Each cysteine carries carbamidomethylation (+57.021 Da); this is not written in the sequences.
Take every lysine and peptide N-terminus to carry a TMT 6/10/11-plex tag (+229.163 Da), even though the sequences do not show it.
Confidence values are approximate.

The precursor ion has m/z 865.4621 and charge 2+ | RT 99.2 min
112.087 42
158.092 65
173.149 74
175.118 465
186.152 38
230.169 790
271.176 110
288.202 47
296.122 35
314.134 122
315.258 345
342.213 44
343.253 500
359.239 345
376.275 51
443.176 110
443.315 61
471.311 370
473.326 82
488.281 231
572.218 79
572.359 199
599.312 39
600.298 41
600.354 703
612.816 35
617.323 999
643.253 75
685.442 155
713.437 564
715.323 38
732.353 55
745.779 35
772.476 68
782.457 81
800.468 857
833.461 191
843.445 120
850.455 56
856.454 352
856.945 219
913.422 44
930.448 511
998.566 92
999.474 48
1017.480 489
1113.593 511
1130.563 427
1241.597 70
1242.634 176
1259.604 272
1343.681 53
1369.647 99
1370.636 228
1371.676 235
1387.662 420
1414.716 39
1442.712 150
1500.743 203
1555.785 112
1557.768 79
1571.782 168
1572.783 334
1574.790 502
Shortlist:
- LQELSPTDEEALR (confidence 0.99)
Modifications: only the fixed ones; Monoisotopic mass: 1728.9097 Da; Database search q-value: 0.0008; Protein match: 4-hydroxy-2-oxoglutarate aldolase 1 (HOGA1, A0ABI7Y8B5); Species: Felis catus; Measured neutral mass: 1728.910 Da
Assignments:
y1: 175.118
y2: 288.202
y3: 359.239
y4: 488.281
y5: 617.323
y6: 732.353
y8: 930.448
y9: 1017.480
y10: 1130.563
y11: 1259.604
y12: 1387.662
b1: 343.253
b2: 471.311
b3: 600.354
b4: 713.437
b5: 800.468
b7: 998.566
b8: 1113.593
b9: 1242.634
b10: 1371.676
b11: 1442.712
b12: 1555.785
y1-NH3: 158.092
y2-NH3: 271.176
y3-NH3: 342.213
y5-H2O: 599.312
y5-NH3: 600.298
y6-NH3: 715.323
y8-NH3: 913.422
y9-H2O: 999.474
y11-H2O: 1241.597
y12-H2O: 1369.647
y12-NH3: 1370.636
b5-H2O: 782.457
a1: 315.258
a2: 443.315
a3: 572.359
a4: 685.442
a5: 772.476
a10: 1343.681
a11: 1414.716
parent-H2O 2+: 856.454
parent-NH3 2+: 856.945
PTD-H2O internal: 296.122
PTD internal: 314.134
PTDE internal: 443.176
PTDEE internal: 572.218
PTDEEA internal: 643.253
immonium R-NH3: 112.087
cleaved tag: 230.169

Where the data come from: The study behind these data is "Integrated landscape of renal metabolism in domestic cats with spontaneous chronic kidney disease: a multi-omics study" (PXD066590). The sample comes from Felis catus. Experimental condition: material: kidney cortex. Cleavage enzyme: trypsin. For these measurements the instrument was Orbitrap Fusion Lumos.